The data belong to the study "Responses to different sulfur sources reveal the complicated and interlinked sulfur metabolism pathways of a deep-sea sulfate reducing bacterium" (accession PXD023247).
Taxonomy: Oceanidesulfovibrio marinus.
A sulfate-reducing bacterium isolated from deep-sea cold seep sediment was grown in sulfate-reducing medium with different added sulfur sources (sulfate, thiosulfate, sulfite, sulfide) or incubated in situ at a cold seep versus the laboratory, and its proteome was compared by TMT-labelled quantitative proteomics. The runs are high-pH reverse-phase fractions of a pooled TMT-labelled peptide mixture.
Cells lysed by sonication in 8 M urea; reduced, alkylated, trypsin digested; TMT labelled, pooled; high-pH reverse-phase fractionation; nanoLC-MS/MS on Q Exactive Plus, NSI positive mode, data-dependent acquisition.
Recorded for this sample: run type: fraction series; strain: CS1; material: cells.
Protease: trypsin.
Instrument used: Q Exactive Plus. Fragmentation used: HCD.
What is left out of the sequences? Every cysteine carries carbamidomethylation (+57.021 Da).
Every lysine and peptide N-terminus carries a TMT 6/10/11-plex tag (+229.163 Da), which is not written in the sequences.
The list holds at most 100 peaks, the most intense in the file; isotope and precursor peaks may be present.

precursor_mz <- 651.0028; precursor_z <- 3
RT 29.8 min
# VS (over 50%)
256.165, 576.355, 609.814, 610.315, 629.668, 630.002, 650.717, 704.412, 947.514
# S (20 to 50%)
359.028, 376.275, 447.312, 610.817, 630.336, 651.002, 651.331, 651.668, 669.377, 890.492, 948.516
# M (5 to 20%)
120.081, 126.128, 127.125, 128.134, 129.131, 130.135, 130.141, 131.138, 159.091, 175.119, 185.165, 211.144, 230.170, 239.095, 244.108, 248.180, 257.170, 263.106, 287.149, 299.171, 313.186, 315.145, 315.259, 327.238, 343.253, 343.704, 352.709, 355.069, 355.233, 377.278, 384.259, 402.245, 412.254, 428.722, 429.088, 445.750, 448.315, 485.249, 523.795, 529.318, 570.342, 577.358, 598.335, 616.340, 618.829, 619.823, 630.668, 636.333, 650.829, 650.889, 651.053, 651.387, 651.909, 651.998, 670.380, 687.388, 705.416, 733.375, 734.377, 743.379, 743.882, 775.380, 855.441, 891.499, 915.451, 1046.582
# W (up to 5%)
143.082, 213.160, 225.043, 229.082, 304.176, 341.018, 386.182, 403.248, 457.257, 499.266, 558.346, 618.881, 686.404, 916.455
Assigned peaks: y1 +R (175.119); y3 +QV (402.245); y5 +VD (616.340); y8 +PSD (915.451); y10(2+) +FR (609.814); b1 +I (343.253); b5 (733.375); b12(2+) (775.380); y4-H2O (499.266); y5-H2O (598.335); b5-CH4SO (669.377); a1 (315.259); parent-CH4SO(3+) (629.668); parent(3+) (651.002); Imm-F (120.081); cleaved tag (230.170); reporter ion (126.128); reporter ion (127.125); reporter ion (128.134); reporter ion (129.131); reporter ion (130.135); reporter ion (130.141); reporter ion (131.138); y3 isotope (403.248); y10(2+) isotope (610.315); y10(2+) 2nd isotope (610.817); parent-CH4SO(3+) isotope (630.002); parent-CH4SO(3+) 2nd isotope (630.336); parent-CH4SO(3+) 3rd isotope (630.668); parent(3+) isotope (651.331); parent(3+) 2nd isotope (651.668); parent(3+) 3rd isotope (651.998); b5-CH4SO isotope (670.380); b5 isotope (734.377); y8 isotope (916.455)
Best hit: IM[+15.9949]AGDFRPSDVDQVR (secure)
Modified residues: oxidation on M2; Matched intensity: 45%; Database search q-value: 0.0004; Measured neutral mass: 1949.987 Da; Stretches of unproven order: M2-D5, F6-R7, P8-D10, V11-D12, Q13-V14